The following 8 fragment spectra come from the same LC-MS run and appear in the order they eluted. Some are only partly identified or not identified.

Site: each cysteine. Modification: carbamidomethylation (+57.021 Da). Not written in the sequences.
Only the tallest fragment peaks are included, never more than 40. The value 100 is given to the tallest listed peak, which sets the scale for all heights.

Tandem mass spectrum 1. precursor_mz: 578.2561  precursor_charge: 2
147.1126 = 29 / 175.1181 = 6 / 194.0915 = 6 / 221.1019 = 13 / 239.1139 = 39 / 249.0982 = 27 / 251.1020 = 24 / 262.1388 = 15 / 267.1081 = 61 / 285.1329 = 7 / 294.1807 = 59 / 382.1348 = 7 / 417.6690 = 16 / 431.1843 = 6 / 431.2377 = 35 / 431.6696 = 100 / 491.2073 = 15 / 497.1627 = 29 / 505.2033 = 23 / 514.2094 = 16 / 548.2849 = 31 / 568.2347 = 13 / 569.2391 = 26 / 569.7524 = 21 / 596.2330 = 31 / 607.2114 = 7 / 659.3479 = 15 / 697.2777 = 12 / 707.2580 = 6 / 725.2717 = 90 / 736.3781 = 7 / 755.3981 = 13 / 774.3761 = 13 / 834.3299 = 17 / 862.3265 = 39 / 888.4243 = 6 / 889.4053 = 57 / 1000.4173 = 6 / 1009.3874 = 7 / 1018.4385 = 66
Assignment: HEDDVQ(+0.98)HFK, high
Mods: deamidation on Q6; Organism: Homo sapiens
Fragment annotation:
m/z 147.11: y1
m/z 294.18: y2
m/z 431.24: y3
m/z 659.35: y5
m/z 774.38: y6
m/z 889.41: y7
m/z 1018.44: y8
m/z 267.11: b2
m/z 382.13: b3
m/z 497.16: b4
m/z 596.23: b5
m/z 725.27: b6
m/z 862.33: b7
m/z 431.67: b7²⁺
m/z 1009.39: b8
m/z 505.20: b8²⁺
m/z 249.10: b2-H2O
m/z 707.26: b6-H2O
m/z 239.11: a2
m/z 568.23: a5
m/z 697.28: a6
m/z 834.33: a7
m/z 285.13: internal-HF

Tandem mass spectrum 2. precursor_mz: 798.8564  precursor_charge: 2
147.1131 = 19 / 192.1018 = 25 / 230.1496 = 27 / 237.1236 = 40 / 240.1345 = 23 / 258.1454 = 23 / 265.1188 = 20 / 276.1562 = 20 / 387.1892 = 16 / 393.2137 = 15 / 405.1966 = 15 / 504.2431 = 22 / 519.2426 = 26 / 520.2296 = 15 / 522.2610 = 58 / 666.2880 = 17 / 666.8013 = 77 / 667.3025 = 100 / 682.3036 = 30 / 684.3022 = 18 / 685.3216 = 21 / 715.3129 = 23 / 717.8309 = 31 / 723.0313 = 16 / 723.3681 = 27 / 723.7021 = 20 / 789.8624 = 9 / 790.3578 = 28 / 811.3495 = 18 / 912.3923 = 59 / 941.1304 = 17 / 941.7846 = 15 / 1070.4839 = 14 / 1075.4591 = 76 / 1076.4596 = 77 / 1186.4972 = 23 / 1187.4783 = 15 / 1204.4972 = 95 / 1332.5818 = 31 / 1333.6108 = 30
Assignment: YTKEYTEYNEEK, high
Mods: none; Organism: Homo sapiens
Fragment annotation:
m/z 147.11: y1
m/z 276.16: y2
m/z 405.20: y3
m/z 519.24: y4
m/z 682.30: y5
m/z 811.35: y6
m/z 912.39: y7
m/z 1075.46: y8
m/z 1204.50: y9
m/z 1332.58: y10
m/z 666.80: y10²⁺
m/z 265.12: b2
m/z 393.21: b3
m/z 522.26: b4
m/z 685.32: b5
m/z 258.15: y2-H2O
m/z 387.19: y3-H2O
m/z 1186.50: y9-H2O
m/z 1187.48: y9-NH3
m/z 504.24: b4-H2O
m/z 667.30: b5-H2O
m/z 237.12: a2
m/z 789.86: prec-H2O²⁺
m/z 230.15: internal-TK
m/z 1076.46: y8 iso1

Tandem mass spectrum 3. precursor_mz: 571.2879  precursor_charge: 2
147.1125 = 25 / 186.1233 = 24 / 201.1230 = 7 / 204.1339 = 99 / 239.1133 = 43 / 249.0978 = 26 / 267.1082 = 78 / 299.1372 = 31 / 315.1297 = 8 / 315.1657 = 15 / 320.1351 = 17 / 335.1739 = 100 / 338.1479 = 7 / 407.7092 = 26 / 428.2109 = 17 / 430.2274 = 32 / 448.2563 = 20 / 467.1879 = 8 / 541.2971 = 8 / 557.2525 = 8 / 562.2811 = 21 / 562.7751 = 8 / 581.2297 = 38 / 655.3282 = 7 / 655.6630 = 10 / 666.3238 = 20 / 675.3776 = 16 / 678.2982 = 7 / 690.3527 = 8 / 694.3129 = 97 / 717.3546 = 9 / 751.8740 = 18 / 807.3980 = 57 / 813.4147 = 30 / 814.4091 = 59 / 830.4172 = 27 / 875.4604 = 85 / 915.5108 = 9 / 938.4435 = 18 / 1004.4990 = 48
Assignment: HQ(+0.98)AENLLMGK, high
Mods: deamidation on Q2; Organism: Homo sapiens
Fragment annotation:
m/z 147.11: y1
m/z 204.13: y2
m/z 335.17: y3
m/z 448.26: y4
m/z 675.38: y6
m/z 875.46: y8
m/z 1004.50: y9
m/z 267.11: b2
m/z 338.15: b3
m/z 467.19: b4
m/z 581.23: b5
m/z 694.31: b6
m/z 807.40: b7
m/z 938.44: b8
m/z 186.12: y2-H2O
m/z 249.10: b2-H2O
m/z 320.14: b3-H2O
m/z 239.11: a2
m/z 666.32: a6
m/z 562.28: prec-H2O²⁺
m/z 562.78: prec-NH3²⁺
m/z 315.13: internal-AEN
m/z 428.21: internal-AENL

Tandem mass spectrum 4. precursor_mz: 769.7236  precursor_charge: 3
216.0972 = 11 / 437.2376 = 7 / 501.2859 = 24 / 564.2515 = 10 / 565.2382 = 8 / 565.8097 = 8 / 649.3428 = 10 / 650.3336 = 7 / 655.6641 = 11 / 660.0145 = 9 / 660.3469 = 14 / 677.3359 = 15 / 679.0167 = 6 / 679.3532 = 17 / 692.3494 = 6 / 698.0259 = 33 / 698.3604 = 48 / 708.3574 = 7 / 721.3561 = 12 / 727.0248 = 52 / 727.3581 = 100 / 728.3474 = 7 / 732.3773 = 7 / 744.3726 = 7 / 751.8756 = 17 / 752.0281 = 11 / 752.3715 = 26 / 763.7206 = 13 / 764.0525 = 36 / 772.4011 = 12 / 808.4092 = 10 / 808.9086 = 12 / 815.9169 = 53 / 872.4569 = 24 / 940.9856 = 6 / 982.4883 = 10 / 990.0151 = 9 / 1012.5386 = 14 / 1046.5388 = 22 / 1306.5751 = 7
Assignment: SQGGPHLSGAVGEEIRPSMNRK, fairly high
Mods: none; Organism: Homo sapiens
Fragment annotation:
m/z 732.38: y6
m/z 501.29: y8²⁺
m/z 565.81: y9²⁺
m/z 772.40: y14²⁺
m/z 815.92: y15²⁺
m/z 872.46: y16²⁺
m/z 940.99: y17²⁺
m/z 679.02: y19³⁺
m/z 1046.54: y20²⁺
m/z 698.03: y20³⁺
m/z 216.10: b2
m/z 564.25: b6
m/z 677.34: b7
m/z 650.33: y11-NH3²⁺
m/z 649.34: a7
m/z 763.72: prec-H2O³⁺
m/z 764.05: prec-NH3³⁺
m/z 698.36: y20³⁺ iso1

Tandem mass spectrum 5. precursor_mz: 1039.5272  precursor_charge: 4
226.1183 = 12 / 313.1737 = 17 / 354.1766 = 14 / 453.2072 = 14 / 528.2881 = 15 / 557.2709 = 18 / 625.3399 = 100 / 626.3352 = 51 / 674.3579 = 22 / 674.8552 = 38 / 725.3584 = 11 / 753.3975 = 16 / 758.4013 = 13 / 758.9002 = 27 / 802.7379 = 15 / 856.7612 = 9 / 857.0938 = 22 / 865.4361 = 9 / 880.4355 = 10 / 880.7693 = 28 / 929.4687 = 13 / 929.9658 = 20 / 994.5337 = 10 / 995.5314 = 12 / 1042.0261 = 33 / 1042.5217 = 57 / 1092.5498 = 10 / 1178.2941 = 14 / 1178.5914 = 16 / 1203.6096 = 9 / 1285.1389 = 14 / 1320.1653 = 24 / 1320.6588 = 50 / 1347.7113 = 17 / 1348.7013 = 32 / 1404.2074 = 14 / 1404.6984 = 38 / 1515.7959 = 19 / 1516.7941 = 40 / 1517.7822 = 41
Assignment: LSDHPPTLPLQQHQHQPQ(+0.98)PPQYAPAPQQLQQPPQQR, very low or LSDHPPTLPLQQHQHQPQPPQ(+0.98)YAPAPQQLQQPPQQR, very low or LSDHPPTLPLQQHQHQ(+0.98)PQPPQYAPAPQQLQQPPQQR, very low
Fragment annotation (best match):
m/z 528.29: y4
m/z 625.34: y5
m/z 313.17: y5²⁺
m/z 753.40: y6
m/z 994.53: y8
m/z 1347.71: y11
m/z 674.36: y11²⁺
m/z 1515.80: y13
m/z 758.40: y13²⁺
m/z 453.21: b4
m/z 865.44: b15²⁺
m/z 929.47: b16²⁺
m/z 1042.52: b18²⁺
m/z 1203.61: b21²⁺
m/z 802.74: b21³⁺
m/z 1285.14: b22²⁺
m/z 857.09: b22³⁺
m/z 1320.66: b23²⁺
m/z 880.77: b23³⁺
m/z 1404.70: b25²⁺
m/z 1092.55: y19-NH3²⁺
m/z 226.12: internal-QP
m/z 354.18: internal-PQQ
m/z 557.27: internal-PPQYA
m/z 929.97: b16²⁺ iso1
m/z 995.53: y8 iso1

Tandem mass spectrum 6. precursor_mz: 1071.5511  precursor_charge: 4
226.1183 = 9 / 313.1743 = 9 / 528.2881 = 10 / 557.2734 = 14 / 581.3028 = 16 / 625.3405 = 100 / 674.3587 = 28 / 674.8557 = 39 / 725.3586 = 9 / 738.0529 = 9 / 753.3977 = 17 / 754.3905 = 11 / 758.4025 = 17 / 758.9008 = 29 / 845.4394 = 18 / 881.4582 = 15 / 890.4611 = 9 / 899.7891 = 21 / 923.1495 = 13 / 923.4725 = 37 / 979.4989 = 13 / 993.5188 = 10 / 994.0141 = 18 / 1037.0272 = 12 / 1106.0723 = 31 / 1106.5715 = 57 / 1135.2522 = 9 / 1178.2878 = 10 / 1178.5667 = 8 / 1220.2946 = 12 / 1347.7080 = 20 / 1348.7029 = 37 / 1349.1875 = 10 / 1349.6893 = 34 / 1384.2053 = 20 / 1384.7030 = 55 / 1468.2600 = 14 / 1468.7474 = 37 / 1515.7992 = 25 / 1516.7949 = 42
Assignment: KLSDHPPTLPLQQHQHQPQPPQ(+0.98)YAPAPQQLQQPPQQR, very low or KLSDHPPTLPLQQHQHQPQPPQYAPAPQQ(+0.98)LQQPPQQR, very low or KLSDHPPTLPLQQHQHQPQPPQYAPAPQ(+0.98)QLQQPPQQR, very low or KLSDHPPTLPLQQHQ(+0.98)HQPQPPQYAPAPQQLQQPPQQR, very low
Fragment annotation (best match):
m/z 528.29: y4
m/z 625.34: y5
m/z 313.17: y5²⁺
m/z 753.40: y6
m/z 881.46: y7
m/z 1347.71: y11
m/z 674.36: y11²⁺
m/z 1515.80: y13
m/z 758.40: y13²⁺
m/z 1037.03: y18²⁺
m/z 581.30: b5
m/z 993.52: b17²⁺
m/z 1106.07: b19²⁺
m/z 845.44: b22³⁺
m/z 1349.19: b23²⁺
m/z 899.79: b23³⁺
m/z 1384.70: b24²⁺
m/z 923.47: b24³⁺
m/z 1468.75: b26²⁺
m/z 979.50: b26³⁺
m/z 1220.29: b32³⁺
m/z 226.12: internal-QP
m/z 674.86: y11²⁺ iso1
m/z 758.90: y13²⁺ iso1
m/z 994.01: b17²⁺ iso1
m/z 1106.57: b19²⁺ iso1
m/z 1516.79: y13 iso1

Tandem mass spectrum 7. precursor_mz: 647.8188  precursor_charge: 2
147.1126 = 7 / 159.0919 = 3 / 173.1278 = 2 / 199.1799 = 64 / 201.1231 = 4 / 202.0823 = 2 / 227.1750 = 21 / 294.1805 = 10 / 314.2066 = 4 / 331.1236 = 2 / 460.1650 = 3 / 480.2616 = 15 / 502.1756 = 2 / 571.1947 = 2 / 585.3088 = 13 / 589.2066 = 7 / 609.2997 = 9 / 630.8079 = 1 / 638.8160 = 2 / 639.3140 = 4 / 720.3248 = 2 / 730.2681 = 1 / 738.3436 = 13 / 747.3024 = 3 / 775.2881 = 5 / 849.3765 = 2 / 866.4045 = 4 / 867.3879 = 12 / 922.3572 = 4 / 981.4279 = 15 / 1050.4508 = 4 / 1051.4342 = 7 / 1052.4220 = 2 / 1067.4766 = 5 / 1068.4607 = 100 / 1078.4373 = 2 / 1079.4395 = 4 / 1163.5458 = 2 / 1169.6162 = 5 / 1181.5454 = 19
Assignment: ILSNQ(+0.98)EEWFK, medium or ILSN(+0.98)QEEWFK, very low
Organism: Homo sapiens
Fragment annotation (best match):
m/z 147.11: y1
m/z 294.18: y2
m/z 480.26: y3
m/z 609.30: y4
m/z 738.34: y5
m/z 867.39: y6
m/z 981.43: y7
m/z 1068.46: y8
m/z 1181.55: y9
m/z 227.18: b2
m/z 314.21: b3
m/z 849.38: y6-H2O
m/z 1050.45: y8-H2O
m/z 1051.43: y8-NH3
m/z 199.18: a2
m/z 638.82: prec-H2O²⁺
m/z 173.13: internal-LS-CO
m/z 201.12: internal-LS
m/z 202.08: internal-SN
m/z 331.12: internal-SNQ(+0.98)
m/z 460.17: internal-SNQ(+0.98)E
m/z 502.18: internal-NQ(+0.98)EE
m/z 159.09: immonium W

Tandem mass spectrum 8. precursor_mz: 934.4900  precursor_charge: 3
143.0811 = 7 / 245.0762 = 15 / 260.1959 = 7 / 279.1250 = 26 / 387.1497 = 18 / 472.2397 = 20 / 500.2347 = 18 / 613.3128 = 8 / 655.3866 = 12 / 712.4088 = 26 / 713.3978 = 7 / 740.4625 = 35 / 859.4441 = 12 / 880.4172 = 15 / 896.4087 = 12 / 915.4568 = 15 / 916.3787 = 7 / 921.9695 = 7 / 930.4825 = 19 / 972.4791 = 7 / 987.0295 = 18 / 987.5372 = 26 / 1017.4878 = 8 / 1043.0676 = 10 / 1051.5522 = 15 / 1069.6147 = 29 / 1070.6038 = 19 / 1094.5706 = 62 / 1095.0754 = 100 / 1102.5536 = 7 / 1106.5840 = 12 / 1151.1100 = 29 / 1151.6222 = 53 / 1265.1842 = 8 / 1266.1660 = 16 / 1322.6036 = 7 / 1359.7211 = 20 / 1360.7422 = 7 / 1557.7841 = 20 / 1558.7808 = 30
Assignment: AAEDLLSQIQENYQKPLEELEVLK as its M+1 isotope, medium or AAEDLLSQ(+0.98)IQENYQKPLEELEVLK, very low
Organism: Homo sapiens
Fragment annotation (best match):
m/z 260.20: y2
m/z 1069.61: y9
m/z 930.48: y15²⁺
m/z 987.03: y16²⁺
m/z 1094.57: y18²⁺
m/z 1151.11: y19²⁺
m/z 1265.18: y21²⁺
m/z 143.08: b2
m/z 387.15: b4
m/z 500.23: b5
m/z 613.31: b6
m/z 713.40: y6-NH3
m/z 921.97: y15-NH3²⁺
m/z 1051.55: b10-H2O
m/z 472.24: a5
m/z 987.54: y16²⁺ iso1
m/z 1095.08: y18²⁺ iso1

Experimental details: Source species: Homo sapiens. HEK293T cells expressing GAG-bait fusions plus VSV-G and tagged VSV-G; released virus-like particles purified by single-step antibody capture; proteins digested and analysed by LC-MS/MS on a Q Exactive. Conditions of this sample: strain: HEK293T; material: virus-like particles; genotype: GAG-unrelated bait (control). Protease for the digest: trypsin. Frag. method: HCD.